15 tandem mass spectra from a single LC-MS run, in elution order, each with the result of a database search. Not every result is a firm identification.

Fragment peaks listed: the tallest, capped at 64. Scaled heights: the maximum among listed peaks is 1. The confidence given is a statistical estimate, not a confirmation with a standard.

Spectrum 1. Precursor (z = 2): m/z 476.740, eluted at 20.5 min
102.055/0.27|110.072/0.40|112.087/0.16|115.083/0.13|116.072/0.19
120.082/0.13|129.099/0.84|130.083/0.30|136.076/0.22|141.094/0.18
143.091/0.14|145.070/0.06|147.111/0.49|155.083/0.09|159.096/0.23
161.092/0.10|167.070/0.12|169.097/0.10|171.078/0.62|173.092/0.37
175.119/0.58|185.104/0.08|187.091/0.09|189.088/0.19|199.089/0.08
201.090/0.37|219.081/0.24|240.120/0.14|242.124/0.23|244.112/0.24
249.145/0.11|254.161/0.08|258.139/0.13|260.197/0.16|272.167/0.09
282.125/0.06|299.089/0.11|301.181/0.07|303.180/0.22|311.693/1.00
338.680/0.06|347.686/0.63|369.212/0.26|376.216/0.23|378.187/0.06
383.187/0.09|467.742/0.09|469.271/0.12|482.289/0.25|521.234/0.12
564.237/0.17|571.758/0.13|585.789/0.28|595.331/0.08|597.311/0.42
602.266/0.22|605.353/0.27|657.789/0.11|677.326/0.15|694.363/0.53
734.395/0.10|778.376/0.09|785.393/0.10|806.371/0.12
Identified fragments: none made
Leading candidate: unidentified
Neutral mass: 951.465 Da

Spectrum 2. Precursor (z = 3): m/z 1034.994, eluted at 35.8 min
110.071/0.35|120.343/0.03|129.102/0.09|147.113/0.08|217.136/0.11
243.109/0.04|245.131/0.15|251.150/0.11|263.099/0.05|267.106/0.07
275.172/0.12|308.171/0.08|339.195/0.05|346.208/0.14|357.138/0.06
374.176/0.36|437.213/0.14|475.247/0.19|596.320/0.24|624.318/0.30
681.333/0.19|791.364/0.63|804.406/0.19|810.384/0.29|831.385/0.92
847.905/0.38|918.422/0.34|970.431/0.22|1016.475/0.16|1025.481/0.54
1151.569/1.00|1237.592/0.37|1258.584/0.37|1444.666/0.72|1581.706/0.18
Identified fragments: none made
Leading candidate: not identified
Neutral mass: 3101.960 Da

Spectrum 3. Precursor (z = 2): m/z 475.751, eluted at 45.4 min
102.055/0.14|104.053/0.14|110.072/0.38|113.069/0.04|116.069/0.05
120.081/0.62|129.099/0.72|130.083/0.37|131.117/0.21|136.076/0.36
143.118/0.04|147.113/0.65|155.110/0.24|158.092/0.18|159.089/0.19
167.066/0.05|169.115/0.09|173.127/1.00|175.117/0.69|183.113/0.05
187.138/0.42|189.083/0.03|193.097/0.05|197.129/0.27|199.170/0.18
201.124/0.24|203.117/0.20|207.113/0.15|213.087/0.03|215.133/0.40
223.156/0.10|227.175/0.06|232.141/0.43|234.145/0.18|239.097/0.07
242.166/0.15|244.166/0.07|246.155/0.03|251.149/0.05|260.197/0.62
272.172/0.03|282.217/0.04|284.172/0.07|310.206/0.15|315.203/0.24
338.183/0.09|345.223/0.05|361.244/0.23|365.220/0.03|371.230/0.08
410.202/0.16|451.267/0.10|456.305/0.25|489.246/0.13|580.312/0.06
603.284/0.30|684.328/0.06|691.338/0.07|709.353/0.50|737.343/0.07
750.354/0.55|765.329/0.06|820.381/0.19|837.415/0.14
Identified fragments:
mz,ion
175.117,y1
338.183,y2
451.267,y3
580.312,y4
709.353,y5
837.415,y6
158.092,y1-NH3
691.338,y5-H2O
820.381,y6-NH3
410.202,y6-H2O++
102.055,immonium E
136.076,immonium Y
Leading candidate: LQEELYR (prob. 0.95)
Modified residues: none
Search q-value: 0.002
Species: Gallus gallus
Neutral mass: 949.487 Da
Order not shown by the fragments: none

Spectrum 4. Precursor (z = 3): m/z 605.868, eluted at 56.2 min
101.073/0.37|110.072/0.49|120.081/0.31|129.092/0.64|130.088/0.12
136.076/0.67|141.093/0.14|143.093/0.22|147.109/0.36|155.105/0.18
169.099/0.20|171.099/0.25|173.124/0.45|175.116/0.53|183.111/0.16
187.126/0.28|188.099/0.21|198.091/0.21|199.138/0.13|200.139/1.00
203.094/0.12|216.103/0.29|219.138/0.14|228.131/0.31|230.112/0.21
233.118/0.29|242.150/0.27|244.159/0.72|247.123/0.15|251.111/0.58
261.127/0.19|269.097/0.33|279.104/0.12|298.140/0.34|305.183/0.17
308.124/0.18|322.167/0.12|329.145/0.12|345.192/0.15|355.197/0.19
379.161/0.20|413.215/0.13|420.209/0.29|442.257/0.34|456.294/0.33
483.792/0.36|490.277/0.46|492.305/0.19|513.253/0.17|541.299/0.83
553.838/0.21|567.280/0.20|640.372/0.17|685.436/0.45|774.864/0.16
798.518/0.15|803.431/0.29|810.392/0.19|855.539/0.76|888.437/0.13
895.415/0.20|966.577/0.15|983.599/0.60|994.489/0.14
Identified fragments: none made
Leading candidate: unknown
Neutral mass: 1814.582 Da

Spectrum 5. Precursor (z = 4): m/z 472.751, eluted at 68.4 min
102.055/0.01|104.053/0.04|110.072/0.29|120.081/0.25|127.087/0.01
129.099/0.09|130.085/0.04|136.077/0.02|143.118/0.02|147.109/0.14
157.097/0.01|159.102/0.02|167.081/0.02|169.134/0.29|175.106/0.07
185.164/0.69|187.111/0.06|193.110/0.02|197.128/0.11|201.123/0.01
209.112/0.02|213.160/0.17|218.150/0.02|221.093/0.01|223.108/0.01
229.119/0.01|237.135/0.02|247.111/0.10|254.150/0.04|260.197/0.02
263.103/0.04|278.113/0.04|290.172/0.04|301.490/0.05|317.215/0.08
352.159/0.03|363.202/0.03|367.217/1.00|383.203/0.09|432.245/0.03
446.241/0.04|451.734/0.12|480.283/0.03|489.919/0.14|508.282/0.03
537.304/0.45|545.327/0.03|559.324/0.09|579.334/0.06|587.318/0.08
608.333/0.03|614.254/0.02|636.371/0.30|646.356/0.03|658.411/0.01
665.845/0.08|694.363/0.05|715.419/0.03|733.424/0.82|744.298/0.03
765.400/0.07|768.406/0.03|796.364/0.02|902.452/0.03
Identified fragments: none made
Leading candidate: unidentified
Neutral mass: 1886.975 Da

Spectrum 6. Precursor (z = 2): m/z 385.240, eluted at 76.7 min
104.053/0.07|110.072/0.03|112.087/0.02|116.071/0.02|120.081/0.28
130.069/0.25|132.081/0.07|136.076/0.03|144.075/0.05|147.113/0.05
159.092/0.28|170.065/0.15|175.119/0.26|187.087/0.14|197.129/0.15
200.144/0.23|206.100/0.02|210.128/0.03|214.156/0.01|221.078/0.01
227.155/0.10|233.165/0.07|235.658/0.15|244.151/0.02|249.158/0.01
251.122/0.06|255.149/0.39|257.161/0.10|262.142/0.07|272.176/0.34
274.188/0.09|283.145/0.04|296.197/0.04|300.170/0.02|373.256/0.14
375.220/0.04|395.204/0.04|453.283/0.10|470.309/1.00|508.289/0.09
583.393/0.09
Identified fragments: none made
Leading candidate: no reliable match
Neutral mass: 768.465 Da

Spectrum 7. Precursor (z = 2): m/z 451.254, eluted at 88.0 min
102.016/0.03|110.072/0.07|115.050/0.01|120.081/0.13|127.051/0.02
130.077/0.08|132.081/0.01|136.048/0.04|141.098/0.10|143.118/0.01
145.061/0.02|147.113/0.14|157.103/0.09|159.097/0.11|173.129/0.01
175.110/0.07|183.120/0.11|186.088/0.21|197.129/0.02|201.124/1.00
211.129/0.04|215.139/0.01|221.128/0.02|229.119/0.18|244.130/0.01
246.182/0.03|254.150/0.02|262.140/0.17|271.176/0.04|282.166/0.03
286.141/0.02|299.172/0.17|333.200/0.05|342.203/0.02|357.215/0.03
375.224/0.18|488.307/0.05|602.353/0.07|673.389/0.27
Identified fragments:
mz,ion
147.113,y1
262.140,y2
375.224,y3
488.307,y4
602.353,y5
673.389,y6
229.119,b2
244.130,y2-H2O
357.215,y3-H2O
201.124,a2
186.088,internal-AN
299.172,internal-LAN
342.203,internal-ILD
Leading candidate: DLANILDK (prob. 0.98)
Modified residues: none
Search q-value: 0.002
Neutral mass: 900.493 Da
Order not shown by the fragments: D1-L2

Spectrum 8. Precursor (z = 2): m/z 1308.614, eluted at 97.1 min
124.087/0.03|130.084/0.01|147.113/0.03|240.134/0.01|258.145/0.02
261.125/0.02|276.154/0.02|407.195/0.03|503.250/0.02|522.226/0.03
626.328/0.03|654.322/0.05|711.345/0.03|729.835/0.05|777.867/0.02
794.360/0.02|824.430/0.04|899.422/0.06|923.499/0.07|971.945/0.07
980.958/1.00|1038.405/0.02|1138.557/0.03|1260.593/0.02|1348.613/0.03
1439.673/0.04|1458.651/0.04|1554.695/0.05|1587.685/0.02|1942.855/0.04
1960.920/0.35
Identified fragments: none made
Leading candidate: not identified
Neutral mass: 2615.213 Da

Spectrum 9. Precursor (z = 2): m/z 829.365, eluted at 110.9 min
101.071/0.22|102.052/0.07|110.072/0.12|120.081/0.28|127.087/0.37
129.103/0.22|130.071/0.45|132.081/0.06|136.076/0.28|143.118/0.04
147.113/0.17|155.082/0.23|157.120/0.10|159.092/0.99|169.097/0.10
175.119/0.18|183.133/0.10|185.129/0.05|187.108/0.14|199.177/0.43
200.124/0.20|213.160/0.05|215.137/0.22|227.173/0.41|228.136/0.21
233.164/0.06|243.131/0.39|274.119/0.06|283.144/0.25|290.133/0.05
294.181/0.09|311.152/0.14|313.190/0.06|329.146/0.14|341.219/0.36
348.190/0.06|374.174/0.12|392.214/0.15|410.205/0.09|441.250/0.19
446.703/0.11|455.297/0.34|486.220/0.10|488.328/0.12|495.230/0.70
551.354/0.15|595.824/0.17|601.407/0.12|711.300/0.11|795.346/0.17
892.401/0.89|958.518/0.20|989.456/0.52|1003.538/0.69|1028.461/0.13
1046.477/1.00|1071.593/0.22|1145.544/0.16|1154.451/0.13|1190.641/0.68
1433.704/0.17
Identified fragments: none made
Leading candidate: unassigned
Neutral mass: 1656.715 Da

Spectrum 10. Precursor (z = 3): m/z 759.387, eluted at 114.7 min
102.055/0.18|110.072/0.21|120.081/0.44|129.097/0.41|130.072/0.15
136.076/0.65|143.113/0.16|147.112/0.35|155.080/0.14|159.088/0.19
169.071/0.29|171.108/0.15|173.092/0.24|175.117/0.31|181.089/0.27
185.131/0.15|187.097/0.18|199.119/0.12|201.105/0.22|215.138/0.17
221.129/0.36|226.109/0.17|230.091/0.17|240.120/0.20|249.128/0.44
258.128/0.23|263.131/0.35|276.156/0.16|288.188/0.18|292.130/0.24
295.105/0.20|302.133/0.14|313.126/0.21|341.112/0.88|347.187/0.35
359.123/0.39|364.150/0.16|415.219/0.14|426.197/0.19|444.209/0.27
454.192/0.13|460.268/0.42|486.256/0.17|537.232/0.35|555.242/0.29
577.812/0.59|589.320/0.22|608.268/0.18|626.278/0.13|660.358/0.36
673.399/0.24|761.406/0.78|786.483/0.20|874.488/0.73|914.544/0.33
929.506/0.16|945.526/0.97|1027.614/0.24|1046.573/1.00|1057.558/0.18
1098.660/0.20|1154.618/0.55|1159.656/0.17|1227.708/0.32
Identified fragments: none made
Leading candidate: unassigned
Neutral mass: 2275.139 Da
A peptide near this m/z would explain some peaks: EGGDLTALTAELAEK (2+), giving y1 147.112, y2 276.156, y5 589.320, y6 660.358, y7 761.406, y8 874.488, y9 945.526, y10 1046.573, y11 1159.656

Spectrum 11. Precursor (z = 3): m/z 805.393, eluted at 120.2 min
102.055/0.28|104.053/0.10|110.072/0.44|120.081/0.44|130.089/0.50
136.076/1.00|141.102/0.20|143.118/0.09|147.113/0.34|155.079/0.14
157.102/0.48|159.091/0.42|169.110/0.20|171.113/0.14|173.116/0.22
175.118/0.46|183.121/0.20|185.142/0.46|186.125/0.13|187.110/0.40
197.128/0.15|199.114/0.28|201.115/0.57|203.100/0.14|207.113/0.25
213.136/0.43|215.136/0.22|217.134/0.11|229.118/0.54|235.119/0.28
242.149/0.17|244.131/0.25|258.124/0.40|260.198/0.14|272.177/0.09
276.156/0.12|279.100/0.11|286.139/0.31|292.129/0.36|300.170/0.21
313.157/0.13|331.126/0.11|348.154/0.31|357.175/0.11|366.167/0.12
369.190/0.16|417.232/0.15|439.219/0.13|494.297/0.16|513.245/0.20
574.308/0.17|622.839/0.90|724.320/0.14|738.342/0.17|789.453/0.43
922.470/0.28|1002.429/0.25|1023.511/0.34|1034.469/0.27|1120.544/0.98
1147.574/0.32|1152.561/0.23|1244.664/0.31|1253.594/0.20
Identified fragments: none made
Leading candidate: no confident match
Neutral mass: 2413.157 Da

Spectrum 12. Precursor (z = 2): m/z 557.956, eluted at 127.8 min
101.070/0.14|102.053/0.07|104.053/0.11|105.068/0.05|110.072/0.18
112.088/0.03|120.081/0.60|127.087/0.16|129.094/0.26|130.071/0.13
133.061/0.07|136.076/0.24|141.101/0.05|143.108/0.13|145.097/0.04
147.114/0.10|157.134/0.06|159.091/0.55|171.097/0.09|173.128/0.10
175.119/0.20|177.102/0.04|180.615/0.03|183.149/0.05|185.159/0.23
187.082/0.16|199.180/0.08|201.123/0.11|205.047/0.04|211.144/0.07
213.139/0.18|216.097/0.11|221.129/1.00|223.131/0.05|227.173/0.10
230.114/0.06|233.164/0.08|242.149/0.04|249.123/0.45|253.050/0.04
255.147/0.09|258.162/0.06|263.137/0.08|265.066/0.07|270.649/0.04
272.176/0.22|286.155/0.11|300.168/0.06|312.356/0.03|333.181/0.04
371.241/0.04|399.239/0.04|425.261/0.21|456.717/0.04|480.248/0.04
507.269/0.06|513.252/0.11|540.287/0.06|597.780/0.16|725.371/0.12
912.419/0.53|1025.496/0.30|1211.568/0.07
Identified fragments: none made
Leading candidate: not identified
Neutral mass: 1113.897 Da

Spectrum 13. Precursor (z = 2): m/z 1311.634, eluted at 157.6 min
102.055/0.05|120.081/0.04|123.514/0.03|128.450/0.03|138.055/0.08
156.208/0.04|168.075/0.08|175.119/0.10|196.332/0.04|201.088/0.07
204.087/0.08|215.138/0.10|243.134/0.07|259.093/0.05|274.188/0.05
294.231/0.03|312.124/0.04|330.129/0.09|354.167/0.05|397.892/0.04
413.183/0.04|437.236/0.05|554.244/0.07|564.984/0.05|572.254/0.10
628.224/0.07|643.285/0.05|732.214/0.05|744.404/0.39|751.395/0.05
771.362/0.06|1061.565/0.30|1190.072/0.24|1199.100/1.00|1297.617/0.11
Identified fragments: none made
Leading candidate: no peptide assigned
Neutral mass: 2621.253 Da

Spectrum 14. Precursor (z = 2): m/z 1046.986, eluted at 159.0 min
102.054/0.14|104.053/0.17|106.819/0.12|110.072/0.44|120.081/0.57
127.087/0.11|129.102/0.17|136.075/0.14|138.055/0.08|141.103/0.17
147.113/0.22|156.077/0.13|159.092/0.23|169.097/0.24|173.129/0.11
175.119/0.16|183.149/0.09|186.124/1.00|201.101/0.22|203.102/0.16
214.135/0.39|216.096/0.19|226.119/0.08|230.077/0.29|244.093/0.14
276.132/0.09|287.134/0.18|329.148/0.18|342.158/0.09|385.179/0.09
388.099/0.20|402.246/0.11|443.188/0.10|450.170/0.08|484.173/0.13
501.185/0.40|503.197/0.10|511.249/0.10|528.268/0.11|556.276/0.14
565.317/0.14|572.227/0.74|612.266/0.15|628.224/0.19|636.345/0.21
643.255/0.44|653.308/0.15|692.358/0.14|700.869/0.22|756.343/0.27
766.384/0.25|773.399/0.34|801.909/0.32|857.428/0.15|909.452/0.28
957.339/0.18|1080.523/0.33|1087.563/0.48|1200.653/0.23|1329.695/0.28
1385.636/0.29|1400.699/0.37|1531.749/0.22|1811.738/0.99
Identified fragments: none made
Leading candidate: no reliable match
Neutral mass: 2091.957 Da

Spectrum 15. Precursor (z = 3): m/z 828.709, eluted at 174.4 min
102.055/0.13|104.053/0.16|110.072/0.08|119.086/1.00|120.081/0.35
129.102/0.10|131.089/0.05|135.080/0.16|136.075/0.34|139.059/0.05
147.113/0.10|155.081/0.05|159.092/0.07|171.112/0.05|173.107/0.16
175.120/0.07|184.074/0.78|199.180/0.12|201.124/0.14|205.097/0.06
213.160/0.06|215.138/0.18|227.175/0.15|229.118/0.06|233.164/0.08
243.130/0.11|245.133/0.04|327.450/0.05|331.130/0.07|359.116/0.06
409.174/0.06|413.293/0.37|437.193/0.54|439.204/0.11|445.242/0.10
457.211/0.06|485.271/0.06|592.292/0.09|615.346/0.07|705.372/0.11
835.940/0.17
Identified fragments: none made
Leading candidate: unassigned
Neutral mass: 2483.105 Da

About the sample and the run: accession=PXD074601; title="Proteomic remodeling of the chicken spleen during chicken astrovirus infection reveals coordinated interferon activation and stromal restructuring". The sample derives from Gallus gallus. Conditions of this sample: strain: specific-pathogen-free White Leghorn; material: spleen; time: 4 days post-infection. The protein sample was treated with trypsin for digestion. The instrument used was Q Exactive.